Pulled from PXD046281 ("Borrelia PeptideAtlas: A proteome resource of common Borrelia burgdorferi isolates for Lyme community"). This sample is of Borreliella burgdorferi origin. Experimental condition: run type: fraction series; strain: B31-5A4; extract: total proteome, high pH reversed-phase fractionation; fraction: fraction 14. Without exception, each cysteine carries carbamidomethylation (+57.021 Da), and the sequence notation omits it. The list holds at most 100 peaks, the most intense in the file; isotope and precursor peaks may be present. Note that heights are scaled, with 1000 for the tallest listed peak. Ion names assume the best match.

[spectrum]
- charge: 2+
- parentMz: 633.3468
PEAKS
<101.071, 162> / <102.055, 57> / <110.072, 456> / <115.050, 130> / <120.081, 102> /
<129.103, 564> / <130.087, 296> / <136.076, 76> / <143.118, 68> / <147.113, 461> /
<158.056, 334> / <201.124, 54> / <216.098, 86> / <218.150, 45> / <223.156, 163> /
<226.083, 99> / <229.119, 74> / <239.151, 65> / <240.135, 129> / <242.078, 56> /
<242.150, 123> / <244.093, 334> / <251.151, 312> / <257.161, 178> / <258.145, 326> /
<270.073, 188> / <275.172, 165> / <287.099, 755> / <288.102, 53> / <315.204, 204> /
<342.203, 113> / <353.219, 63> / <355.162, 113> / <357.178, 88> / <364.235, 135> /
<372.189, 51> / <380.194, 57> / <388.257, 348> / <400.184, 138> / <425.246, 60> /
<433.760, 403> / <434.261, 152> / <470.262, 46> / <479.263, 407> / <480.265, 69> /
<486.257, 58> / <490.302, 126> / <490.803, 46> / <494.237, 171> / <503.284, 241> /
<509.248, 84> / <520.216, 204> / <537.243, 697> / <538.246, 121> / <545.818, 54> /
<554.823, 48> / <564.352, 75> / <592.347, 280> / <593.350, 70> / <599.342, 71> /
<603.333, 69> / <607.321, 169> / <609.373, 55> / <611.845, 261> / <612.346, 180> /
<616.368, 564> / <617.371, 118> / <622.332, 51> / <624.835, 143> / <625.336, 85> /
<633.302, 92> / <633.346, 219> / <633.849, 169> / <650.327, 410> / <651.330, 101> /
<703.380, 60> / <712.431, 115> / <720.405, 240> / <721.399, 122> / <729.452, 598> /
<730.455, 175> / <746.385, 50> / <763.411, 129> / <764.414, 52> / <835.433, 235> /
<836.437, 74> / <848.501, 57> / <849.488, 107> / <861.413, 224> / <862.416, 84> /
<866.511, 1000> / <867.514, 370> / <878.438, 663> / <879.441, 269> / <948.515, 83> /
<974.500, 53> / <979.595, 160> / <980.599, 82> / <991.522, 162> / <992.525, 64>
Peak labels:
mz,ion
147.113,y1 +K
275.172,y2 +Q
388.257,y3 +L
503.284,y4 +D
616.368,y5 +L
729.452,y6 +I
866.511,y7 +H
433.760,y7 2+
979.595,y8 +I
490.302,y8 2+
554.823,y9 2+ +E
129.103,y1-H2O
130.087,y1-NH3
257.161,y2-H2O
258.145,y2-NH3
486.257,y4-NH3
599.342,y5-NH3
712.431,y6-NH3
848.501,y7-H2O
849.488,y7-NH3
425.246,y7-NH3 2+
545.818,y9-H2O 2+
624.835,prec-NH3 2+
633.346,prec 2+
201.124,int LD-CO
223.156,int IH-CO
229.119,int LD
242.150,int LQ
251.151,int IH
342.203,int ILD
357.178,int DLQ
364.235,int IHI
380.194,int EIH
470.262,int LDLQ
479.263,int HILD
101.071,imm Q
102.055,imm E
110.072,imm H
434.261,y7 2+ isotope
480.265,int HILD isotope
490.803,y8 2+ isotope
617.371,y5 isotope
625.336,prec-NH3 2+ isotope
633.849,prec 2+ isotope
730.455,y6 isotope
867.514,y7 isotope
980.599,y8 isotope
Candidates:
1. (ac)-N(deam)EIHILDLQK - 90%
PTMs: acetylation on the N-terminus and deamidation on N1
Elemental formula: C56H92N14O19
Theoretical neutral mass: 1264.6663 Da
Mass error: +10.0 ppm
Intensity explained: 53%
Cleavages seen: 9 of 9